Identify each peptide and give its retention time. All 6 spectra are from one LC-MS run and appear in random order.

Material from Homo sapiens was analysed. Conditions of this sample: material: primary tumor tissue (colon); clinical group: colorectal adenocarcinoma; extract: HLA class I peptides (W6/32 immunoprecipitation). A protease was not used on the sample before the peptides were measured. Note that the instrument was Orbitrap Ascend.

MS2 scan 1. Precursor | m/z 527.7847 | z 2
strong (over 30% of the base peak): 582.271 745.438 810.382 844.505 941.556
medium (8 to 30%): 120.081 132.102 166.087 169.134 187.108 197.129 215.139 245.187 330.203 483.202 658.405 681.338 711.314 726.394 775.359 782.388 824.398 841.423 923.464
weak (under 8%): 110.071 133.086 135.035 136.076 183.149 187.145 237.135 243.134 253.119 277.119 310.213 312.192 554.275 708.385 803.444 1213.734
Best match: VHMDVVELL
Match probability: 0.99
Peak annotations:
810.382 → b7
582.271 → b5
681.338 → b6
923.464 → b8
245.187 → y2
132.102 → y1
782.388 → a7
483.202 → b4
554.275 → a5
110.071 → imm(H)
237.135 → b2
Apparently also in the isolation window: IPVSWLIRA [z=2] - b3 310.213, y5 658.405, y6 745.438, y7 844.505, y8 941.556
Recorded at 102.6 min

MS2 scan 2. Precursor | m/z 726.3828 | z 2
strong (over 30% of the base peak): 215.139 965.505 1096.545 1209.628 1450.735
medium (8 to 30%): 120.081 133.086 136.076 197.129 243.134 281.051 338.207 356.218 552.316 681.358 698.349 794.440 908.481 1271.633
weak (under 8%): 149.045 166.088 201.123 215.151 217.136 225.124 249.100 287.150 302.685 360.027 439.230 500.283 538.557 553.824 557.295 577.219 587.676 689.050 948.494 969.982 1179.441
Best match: EIIMGNIELTRY
Match probability: 0.99
Peak annotations:
1096.545 → y9
965.505 → y8
1209.628 → y10
215.139 → a2
681.358 → y5
243.134 → b2
794.440 → y6
356.218 → b3
136.076 → imm(Y)
338.207 → b3-H2O
552.316 → y4
908.481 → y7
439.230 → y3
225.124 → b2-H2O
500.283 → ELTR internal
Recorded at 97.9 min

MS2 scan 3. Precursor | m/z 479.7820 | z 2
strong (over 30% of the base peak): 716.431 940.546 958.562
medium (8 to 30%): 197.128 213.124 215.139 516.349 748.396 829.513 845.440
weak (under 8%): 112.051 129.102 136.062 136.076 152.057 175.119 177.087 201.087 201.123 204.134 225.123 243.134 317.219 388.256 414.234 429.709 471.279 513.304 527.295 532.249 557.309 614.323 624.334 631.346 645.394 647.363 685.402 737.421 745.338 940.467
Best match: ELAEKALGK
Match probability: 0.99
Peak annotations:
958.562 → p
716.431 → y7
215.139 → a2
829.513 → y8
516.349 → y5
388.256 → y4
645.394 → y6
129.102 → y1-H2O
204.134 → y2
243.134 → b2
624.334 → b6-H2O
317.219 → y3
225.123 → b2-H2O
737.421 → b7-H2O
Recorded at 28.2 min

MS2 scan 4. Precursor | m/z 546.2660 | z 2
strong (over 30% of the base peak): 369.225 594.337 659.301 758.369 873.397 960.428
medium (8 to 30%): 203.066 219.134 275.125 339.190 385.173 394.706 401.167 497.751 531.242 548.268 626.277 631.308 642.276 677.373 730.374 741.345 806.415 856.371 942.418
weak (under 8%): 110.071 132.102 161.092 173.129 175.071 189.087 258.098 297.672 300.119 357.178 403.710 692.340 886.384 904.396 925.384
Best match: HHQQQVDSI
Match probability: 0.99
Peak annotations:
659.301 → b5
873.397 → b7
758.369 → b6
960.428 → b8
942.418 → b8-H2O
531.242 → b4
219.134 → y2
631.308 → a5
275.125 → b2
730.374 → a6
856.371 → b7-NH3
642.276 → b5-NH3
385.173 → b3-H2O
203.066 → DS internal
741.345 → b6-NH3
110.071 → imm(H)
175.071 → DS-CO internal
132.102 → y1
Recorded at 22.3 min

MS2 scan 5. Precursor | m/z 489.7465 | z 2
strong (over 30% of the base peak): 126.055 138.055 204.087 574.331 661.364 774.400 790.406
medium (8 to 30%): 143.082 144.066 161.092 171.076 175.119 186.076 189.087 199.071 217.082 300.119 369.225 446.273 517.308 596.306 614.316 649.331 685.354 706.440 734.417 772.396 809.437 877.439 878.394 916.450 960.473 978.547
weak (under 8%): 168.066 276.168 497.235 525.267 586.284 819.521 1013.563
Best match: TSESGAGLTR
Match probability: 0.99
Peak annotations:
661.364 → y7
790.406 → y8
574.331 → y6
161.092 → a2
446.273 → y4
189.087 → b2
877.439 → y9
772.396 → y8-H2O
171.076 → b2-H2O
300.119 → b3-H2O
175.119 → y1
517.308 → y5
217.082 → SE internal
199.071 → SE-H2O internal
276.168 → y2
Recorded at 18.2 min

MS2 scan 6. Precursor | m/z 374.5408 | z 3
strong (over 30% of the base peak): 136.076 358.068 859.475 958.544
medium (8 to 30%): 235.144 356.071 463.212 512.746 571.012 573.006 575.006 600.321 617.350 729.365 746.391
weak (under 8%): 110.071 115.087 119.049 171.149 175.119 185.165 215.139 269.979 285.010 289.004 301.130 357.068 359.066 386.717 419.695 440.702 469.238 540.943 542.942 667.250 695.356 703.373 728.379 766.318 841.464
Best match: YVIESARQR
Match probability: 0.99
Peak annotations:
859.475 → y7
136.076 → imm(Y)
958.544 → y8
235.144 → a2
617.350 → y5
746.391 → y6
729.365 → y6-NH3
600.321 → y5-NH3
175.119 → y1
841.464 → y7-H2O
728.379 → y6-H2O
Recorded at 27.3 min